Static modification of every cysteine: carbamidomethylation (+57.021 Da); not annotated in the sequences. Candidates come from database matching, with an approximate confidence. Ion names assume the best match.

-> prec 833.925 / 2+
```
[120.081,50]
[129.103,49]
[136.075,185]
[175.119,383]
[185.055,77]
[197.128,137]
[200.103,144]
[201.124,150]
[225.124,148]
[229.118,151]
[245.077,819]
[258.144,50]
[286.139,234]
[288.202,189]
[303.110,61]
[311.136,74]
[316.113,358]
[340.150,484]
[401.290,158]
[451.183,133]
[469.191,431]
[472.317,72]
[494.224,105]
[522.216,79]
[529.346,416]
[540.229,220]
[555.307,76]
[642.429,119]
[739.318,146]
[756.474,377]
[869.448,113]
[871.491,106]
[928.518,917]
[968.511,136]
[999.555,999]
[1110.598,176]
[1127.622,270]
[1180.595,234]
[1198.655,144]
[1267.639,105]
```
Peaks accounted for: 175.119 (y1); 288.202 (y2); 401.290 (y3); 472.317 (y4); 529.346 (y5); 642.429 (y6); 756.474 (y7); 871.491 (y8); 928.518 (y9); 999.555 (y10); 1127.622 (y11); 1198.655 (y12); 225.124 (b2); 340.150 (b3); 469.191 (b4); 540.229 (b5); 739.318 (b7); 1110.598 (y11-NH3); 555.307 (y11-H2O(2+)); 451.183 (b4-H2O); 522.216 (b5-H2O); 197.128 (a2); 200.103 (int AQ); 201.124 (int LD-CO); 229.118 (int LD); 245.077 (int DE); 316.113 (int DEA)
Call: (pyro)-QLDEAQAGDNIGALLR, probability 99%
Mods: cyclisation to pyroglutamate on the N-terminus; Chemical formula: C70H115N21O26; Share of listed intensity explained: 84%; Order not shown by the fragments: Q1-L2

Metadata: Sample details: organism: human gut metagenome; material: feces. For digestion, trypsin was used. The experiment used Q Exactive HF as its mass spectrometer.